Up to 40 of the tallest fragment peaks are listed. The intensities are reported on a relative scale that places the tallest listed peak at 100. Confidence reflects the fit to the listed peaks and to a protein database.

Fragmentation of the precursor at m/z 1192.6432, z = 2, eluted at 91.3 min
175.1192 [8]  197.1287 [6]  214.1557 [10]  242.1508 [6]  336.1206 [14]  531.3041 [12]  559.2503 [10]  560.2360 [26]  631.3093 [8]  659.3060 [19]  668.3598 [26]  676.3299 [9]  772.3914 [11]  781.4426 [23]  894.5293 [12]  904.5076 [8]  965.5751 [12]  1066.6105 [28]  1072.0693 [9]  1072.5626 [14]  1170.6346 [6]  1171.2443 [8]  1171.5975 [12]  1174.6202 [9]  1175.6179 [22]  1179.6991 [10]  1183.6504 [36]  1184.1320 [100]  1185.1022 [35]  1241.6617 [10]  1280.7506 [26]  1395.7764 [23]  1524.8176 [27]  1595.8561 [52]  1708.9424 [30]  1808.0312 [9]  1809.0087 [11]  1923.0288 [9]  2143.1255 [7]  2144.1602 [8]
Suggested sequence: QIGYDVLAEDTITALLHNNRK
Confidence in the match: secure
Modifications: none; Chemical formula: C104H170N30O34; Theoretical neutral mass: 2383.2496 Da; Bond coverage: 15 of 20; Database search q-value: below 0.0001; From protein: Inositol 1,4,5-trisphosphate-gated calcium channel ITPR1 (ITPR1, Q14643); Position in protein: 584-604; Measured neutral mass: 2383.272 Da
Ion assignments: 214.1557 a2, 242.1508 b2, 336.1206 internal GYD, 531.3041 y4, 559.2503 b5-H2O, 560.2360 b5-NH3, 659.3060 b6-NH3, 668.3598 y5, 676.3299 b6, 772.3914 b7-NH3, 781.4426 y6, 894.5293 y7, 904.5076 y16²⁺, 965.5751 y8, 1066.6105 y9, 1072.0693 y19²⁺, 1072.5626 y19²⁺ iso1, 1179.6991 y10, 1184.1320 parent-NH3²⁺, 1280.7506 y11, 1395.7764 y12, 1524.8176 y13, 1595.8561 y14, 1708.9424 y15, 1923.0288 y17, 2143.1255 y19

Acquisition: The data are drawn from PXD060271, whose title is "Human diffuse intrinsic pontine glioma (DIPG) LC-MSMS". Source organism: Homo sapiens. Proteins were proteolysed with trypsin. Run on Q Exactive HF, fragmented with HCD.